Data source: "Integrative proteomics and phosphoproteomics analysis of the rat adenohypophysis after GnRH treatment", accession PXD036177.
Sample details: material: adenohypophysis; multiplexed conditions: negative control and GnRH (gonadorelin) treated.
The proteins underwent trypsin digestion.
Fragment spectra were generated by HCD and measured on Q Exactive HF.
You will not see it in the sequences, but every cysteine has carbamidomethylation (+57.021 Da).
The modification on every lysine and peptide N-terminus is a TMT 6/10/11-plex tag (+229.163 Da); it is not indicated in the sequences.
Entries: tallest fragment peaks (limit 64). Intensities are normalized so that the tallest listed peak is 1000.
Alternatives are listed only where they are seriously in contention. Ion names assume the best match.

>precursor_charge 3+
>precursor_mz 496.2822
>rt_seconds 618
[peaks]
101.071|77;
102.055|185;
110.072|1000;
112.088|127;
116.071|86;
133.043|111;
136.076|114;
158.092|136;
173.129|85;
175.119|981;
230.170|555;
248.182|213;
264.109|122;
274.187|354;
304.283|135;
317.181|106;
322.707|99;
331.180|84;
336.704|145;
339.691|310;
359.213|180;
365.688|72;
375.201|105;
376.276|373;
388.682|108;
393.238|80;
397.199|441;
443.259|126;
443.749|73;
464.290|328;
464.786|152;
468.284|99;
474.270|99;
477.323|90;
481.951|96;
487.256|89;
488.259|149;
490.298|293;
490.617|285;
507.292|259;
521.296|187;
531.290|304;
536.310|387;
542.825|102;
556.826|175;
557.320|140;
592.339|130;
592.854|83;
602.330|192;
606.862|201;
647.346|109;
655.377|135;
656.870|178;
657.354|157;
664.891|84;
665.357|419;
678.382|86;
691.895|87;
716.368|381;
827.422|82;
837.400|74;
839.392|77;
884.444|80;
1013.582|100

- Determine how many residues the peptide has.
  Residue count: 12.

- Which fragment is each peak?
  175.119: y1
375.201: y3
474.270: y4
531.290: y5
602.330: y6
716.368: y7
336.704: b4²⁺
443.259: b6²⁺
1013.582: b8
507.292: b8²⁺
556.826: b9²⁺
592.339: b10²⁺
656.870: b11²⁺
158.092: y1-NH3
655.377: b4-NH3
490.617: precursor-NH3³⁺
101.071: Q immonium
102.055: E immonium
112.088: R-NH3 immonium
230.170: intact tag

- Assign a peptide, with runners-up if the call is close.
  RGQTVNAGVAER
P(correct): 99%

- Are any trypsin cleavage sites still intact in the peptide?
  1; cleavage was missed after R1.